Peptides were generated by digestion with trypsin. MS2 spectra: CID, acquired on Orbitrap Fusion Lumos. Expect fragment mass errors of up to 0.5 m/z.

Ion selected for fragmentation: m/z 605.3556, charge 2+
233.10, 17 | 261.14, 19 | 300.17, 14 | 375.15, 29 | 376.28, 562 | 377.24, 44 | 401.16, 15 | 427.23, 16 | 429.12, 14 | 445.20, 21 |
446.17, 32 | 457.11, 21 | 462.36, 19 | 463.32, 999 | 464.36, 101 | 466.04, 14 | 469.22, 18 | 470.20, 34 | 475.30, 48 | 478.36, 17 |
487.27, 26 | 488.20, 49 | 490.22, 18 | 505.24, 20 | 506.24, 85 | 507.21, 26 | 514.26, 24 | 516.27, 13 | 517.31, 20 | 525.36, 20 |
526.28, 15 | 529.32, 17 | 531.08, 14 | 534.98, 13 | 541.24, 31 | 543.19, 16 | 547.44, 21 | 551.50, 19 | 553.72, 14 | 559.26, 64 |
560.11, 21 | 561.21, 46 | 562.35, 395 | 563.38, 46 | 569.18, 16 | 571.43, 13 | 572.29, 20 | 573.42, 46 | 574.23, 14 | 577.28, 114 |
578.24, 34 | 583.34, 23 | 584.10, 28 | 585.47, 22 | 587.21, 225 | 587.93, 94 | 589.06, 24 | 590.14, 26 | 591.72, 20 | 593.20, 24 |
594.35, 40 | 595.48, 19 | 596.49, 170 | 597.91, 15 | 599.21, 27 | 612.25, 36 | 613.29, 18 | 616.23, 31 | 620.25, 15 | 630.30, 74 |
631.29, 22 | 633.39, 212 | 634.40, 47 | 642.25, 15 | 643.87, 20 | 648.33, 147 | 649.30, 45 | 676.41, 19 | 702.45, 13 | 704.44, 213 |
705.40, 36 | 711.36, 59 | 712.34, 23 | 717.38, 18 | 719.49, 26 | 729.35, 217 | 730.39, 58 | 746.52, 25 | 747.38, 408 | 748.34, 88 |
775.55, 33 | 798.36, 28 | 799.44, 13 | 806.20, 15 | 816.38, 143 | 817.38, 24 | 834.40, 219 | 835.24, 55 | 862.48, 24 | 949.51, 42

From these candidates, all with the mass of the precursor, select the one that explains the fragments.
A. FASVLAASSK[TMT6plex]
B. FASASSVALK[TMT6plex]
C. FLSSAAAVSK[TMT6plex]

C.

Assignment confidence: 0.99
Peak labels:
m/z 376.28: y1
m/z 377.24: y1 13C
m/z 463.32: y2
m/z 464.36: y2 13C
m/z 475.30: y8(2+)
m/z 488.20: b5-18
m/z 506.24: b5
m/z 507.21: b5 13C
m/z 559.26: b6-18
m/z 560.11: b6-18 13C
m/z 562.35: y3
m/z 563.38: y3 13C
m/z 577.28: b6
m/z 578.24: b6 13C
m/z 596.49: parent-18(2+)
m/z 630.30: b7-18
m/z 631.29: b7-18 13C
m/z 633.39: y4
m/z 634.40: y4 13C
m/z 648.33: b7
m/z 649.30: b7 13C
m/z 704.44: y5
m/z 705.40: y5 13C
m/z 729.35: b8-18
m/z 730.39: b8-18 13C
m/z 747.38: b8
m/z 748.34: b8 13C
m/z 775.55: y6
m/z 816.38: b9-18
m/z 817.38: b9-18 13C
m/z 834.40: b9
m/z 835.24: b9 13C
m/z 862.48: y7
m/z 949.51: y8